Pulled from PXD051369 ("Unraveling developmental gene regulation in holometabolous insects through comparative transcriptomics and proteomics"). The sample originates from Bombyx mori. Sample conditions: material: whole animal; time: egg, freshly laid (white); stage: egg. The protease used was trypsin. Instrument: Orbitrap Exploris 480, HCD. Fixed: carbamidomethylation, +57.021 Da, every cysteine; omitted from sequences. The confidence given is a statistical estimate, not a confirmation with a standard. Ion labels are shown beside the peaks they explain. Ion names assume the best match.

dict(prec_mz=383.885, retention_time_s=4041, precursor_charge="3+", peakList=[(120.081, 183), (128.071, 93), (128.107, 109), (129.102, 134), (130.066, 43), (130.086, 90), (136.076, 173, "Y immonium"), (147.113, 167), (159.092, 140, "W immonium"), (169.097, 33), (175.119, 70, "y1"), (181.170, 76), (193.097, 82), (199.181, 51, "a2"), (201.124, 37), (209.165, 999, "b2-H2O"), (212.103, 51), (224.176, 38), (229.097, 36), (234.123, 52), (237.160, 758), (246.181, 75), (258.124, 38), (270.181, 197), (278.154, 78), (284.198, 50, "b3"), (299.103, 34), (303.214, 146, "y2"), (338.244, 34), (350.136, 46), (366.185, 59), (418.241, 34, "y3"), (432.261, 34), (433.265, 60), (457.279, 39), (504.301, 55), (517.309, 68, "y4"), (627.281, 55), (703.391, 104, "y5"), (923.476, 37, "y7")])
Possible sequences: {"ILGYWVDKR": "firm"}
Modified residues: none
Formula: C55H84N14O13
Backbone bonds with an ion: 7 of 8
Residues the ladder does not order: none